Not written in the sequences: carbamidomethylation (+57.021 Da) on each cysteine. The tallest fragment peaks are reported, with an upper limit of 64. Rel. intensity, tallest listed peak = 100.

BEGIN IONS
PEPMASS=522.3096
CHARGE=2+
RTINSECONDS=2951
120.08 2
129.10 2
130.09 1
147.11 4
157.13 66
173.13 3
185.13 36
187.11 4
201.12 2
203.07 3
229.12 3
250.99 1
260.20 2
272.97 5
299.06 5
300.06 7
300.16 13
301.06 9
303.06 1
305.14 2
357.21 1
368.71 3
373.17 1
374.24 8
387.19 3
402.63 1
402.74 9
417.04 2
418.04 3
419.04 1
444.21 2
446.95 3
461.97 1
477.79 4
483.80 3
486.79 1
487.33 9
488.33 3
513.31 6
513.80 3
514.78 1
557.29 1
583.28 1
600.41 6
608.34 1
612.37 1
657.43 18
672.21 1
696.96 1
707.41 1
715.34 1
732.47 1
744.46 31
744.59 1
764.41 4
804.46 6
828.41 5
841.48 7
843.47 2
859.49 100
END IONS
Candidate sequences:
  ALDSGLLNLK - 99%
Precursor error: +2.3 ppm | Intensity explained: 77% | Bonds covered: 9 of 9 | Taxon: Homo sapiens | Residues whose order the peaks leave open: none
Ions assigned: y8 (859.49) | a2 (157.13) | b2 (185.13) | y7 (744.46) | y6 (657.43) | b3 (300.16) | y4 (487.33) | y3 (374.24) | y8-H2O (841.48) | y5 (600.41) | prec-H2O^2+ (513.31) | y1 (147.11) | y9-H2O^2+ (477.79) | prec-NH3^2+ (513.80) | internal DS (203.07) | internal LD (229.12) | b4 (387.19) | b5 (444.21) | y2 (260.20) | internal LD-CO (201.12) | y1-H2O (129.10) | y9^2+ (486.79) | b6 (557.29) | internal LDSG (373.17) | y3-NH3 (357.21) | y1-NH3 (130.09)

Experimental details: The sample material stems from Homo sapiens. Note that fragmentation was by HCD.